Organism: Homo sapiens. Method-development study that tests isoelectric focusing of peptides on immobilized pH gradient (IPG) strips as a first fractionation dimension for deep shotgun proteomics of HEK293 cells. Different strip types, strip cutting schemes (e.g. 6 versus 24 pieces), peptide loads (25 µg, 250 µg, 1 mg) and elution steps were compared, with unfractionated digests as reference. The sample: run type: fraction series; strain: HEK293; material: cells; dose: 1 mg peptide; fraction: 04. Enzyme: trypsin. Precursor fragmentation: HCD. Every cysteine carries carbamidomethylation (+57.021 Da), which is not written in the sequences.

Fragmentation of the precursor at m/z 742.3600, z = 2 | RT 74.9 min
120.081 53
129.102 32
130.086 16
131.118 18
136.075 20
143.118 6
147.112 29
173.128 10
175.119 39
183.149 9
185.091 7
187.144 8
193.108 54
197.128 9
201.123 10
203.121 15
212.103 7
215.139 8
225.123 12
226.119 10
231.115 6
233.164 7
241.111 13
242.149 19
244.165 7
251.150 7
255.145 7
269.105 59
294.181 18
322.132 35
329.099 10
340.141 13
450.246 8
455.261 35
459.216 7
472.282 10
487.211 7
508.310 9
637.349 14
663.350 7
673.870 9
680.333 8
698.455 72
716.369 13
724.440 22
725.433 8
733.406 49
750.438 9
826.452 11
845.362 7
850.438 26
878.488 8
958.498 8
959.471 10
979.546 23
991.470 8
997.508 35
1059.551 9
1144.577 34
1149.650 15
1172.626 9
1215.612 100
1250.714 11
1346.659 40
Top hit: HMAFFGLTEFQR
Confidence: 99%
Elemental formula: C69H98N18O17S | Error: -1.6 ppm | Cleavages seen: 8 of 11 | Protein: Heparan-sulfate 6-O-sulfotransferase 2 (HS6ST2, Q96MM7) | Location: 427-438 | Residues the ladder does not order: G6-L7, T8-E9, F10-Q11
Fragment assignments: y10 (1215.612) | b2 (269.105) | imm(F) (120.081) | y11 (1346.659) | y1 (175.119) | y8 (997.508) | b3-H2O (322.132) | y9 (1144.577) | y7 (850.438) | a2 (241.111) | b3 (340.141) | y5 (680.333) | y3 (450.246) | b4 (487.211) | a4 (459.216)